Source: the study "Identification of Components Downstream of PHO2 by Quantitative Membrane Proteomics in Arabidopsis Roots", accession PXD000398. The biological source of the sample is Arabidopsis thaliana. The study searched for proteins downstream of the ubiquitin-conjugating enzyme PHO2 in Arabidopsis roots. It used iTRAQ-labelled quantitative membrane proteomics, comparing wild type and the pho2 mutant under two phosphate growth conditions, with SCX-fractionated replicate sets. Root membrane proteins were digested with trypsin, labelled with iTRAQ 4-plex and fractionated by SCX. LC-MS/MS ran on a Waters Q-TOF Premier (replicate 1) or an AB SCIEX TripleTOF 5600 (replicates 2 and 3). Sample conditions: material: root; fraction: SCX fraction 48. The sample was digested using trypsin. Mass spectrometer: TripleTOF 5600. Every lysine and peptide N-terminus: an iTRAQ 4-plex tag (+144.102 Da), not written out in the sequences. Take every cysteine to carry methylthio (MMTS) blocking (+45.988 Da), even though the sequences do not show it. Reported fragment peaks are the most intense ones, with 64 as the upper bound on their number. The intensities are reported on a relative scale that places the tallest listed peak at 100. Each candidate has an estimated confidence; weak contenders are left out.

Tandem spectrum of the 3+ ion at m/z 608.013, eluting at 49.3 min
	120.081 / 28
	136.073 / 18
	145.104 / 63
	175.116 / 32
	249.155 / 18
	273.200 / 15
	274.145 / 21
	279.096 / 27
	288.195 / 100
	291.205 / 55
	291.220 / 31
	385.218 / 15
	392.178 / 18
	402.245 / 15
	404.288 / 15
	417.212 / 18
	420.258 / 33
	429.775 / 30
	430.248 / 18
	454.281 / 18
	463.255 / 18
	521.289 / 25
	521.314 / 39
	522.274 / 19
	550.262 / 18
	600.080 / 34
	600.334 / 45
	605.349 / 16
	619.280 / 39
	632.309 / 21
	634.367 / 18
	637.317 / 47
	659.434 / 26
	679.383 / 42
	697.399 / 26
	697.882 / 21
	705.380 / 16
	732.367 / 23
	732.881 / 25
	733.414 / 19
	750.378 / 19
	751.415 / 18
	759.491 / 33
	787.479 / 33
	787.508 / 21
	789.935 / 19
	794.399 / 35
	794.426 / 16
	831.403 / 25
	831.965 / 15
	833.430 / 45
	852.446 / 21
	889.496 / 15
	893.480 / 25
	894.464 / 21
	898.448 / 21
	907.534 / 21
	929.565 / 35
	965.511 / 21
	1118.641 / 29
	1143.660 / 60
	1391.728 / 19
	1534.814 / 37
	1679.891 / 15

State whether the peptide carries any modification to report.
Modifications to report: none.

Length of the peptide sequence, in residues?
Length: 13 residues.

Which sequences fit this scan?
- IKEQAAVDYLDLR (99%)

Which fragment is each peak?
175.116 -> y1 +R, 679.383 -> y5, 794.399 -> y6 +D, 893.480 -> y7 +V, 659.434 -> b3 +IKE, 787.479 -> b4 +Q, 429.775 -> b5++ +A, 929.565 -> b6 +A, 1143.660 -> b8 +VD, 1534.814 -> b11 +YLD, 385.218 -> y3-H2O, 759.491 -> a4, 392.178 -> int(DYL), 136.073 -> Imm-Y

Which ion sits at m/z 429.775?
The ion b5++ gives the peak at m/z 429.775; it corresponds to the first 5 residues (IKEQA), charge 2+.

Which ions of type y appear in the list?
y1, y5, y6 and y7.